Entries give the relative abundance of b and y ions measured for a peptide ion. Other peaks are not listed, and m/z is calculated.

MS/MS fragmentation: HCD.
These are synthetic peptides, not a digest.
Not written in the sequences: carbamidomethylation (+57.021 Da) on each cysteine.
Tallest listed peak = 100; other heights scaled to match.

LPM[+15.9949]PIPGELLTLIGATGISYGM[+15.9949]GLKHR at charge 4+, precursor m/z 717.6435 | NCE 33
Peak: 175.119 / 15 = y1,
Peak: 211.144 / 19 = b2,
Peak: 312.178 / 8 = y2,
Peak: 568.316 / 17 = b5,
Peak: 617.822 / 16 = y11^2,
Peak: 668.346 / 15 = y12^2,
Peak: 703.864 / 19 = y13^2,
Peak: 732.375 / 100 = y14^2,
Peak: 757.414 / 12 = y6,
Peak: 788.917 / 61 = y15^2,
Peak: 814.435 / 14 = y7,
Peak: 845.459 / 15 = y16^2,
Peak: 851.433 / 39 = b8,
Peak: 895.983 / 26 = y17^2,
Peak: 964.517 / 42 = b9,
Peak: 1064.531 / 19 = y9,
Peak: 1077.601 / 15 = b10,
Peak: 1178.649 / 9 = b11

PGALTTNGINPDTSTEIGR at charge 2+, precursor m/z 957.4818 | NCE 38
Peak: 155.081 / 37 = b2,
Peak: 175.119 / 21 = y1,
Peak: 226.119 / 100 = b3,
Peak: 232.140 / 11 = y2,
Peak: 339.203 / 18 = b4,
Peak: 345.224 / 17 = y3,
Peak: 440.250 / 3 = b5,
Peak: 474.267 / 3 = y4,
Peak: 575.315 / 4 = y5,
Peak: 662.347 / 11 = y6,
Peak: 712.362 / 4 = b8,
Peak: 763.394 / 60 = y7,
Peak: 878.421 / 11 = y8,
Peak: 939.489 / 4 = b10,
Peak: 975.474 / 69 = y9,
Peak: 1089.517 / 40 = y10,
Peak: 1202.601 / 13 = y11,
Peak: 1259.623 / 29 = y12,
Peak: 1373.666 / 17 = y13,
Peak: 1474.713 / 13 = y14,
Peak: 1575.761 / 10 = y15

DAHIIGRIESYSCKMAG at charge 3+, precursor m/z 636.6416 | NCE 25
Peak: 136.075 / 16 = immonium Y,
Peak: 147.076 / 13 = y2,
Peak: 187.071 / 16 = b2,
Peak: 278.117 / 13 = y3,
Peak: 324.130 / 86 = b3,
Peak: 437.214 / 45 = b4,
Peak: 503.277 / 12 = b9^2,
Peak: 550.298 / 29 = b5,
Peak: 628.325 / 36 = b11^2,
Peak: 679.813 / 50 = y12^2,
Peak: 736.355 / 100 = y13^2,
Peak: 792.897 / 86 = y14^2,
Peak: 815.904 / 30 = b14^2

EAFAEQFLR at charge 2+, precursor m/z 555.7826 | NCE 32
Peak: 175.119 / 36 = y1,
Peak: 201.087 / 66 = b2,
Peak: 282.169 / 1 = y4^2,
Peak: 288.203 / 20 = y2,
Peak: 346.690 / 1 = y5^2,
Peak: 348.155 / 20 = b3,
Peak: 382.208 / 2 = y6^2,
Peak: 419.193 / 2 = b4,
Peak: 435.271 / 39 = y3,
Peak: 455.743 / 6 = y7^2,
Peak: 491.261 / 1 = y8^2,
Peak: 548.235 / 1 = b5,
Peak: 563.330 / 72 = y4,
Peak: 692.373 / 96 = y5,
Peak: 763.410 / 100 = y6,
Peak: 823.362 / 1 = b7,
Peak: 910.478 / 46 = y7,
Peak: 981.515 / 4 = y8

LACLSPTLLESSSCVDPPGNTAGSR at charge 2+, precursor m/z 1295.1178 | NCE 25
Peak: 319.172 / 6 = y3,
Peak: 345.159 / 2 = b3,
Peak: 545.275 / 6 = b5,
Peak: 759.374 / 3 = y8,
Peak: 856.427 / 100 = y9,
Peak: 969.544 / 7 = b9,
Peak: 971.454 / 11 = y10,
Peak: 1022.984 / 16 = y20^2,
Peak: 1066.500 / 3 = y21^2,
Peak: 1070.522 / 3 = y11,
Peak: 1098.586 / 3 = b10,
Peak: 1203.057 / 3 = y23^2,
Peak: 1230.553 / 3 = y12,
Peak: 1317.585 / 3 = y13,
Peak: 1404.617 / 3 = y14,
Peak: 1491.649 / 9 = y15,
Peak: 1620.692 / 7 = y16,
Peak: 1733.776 / 33 = y17,
Peak: 1733.808 / 33 = b16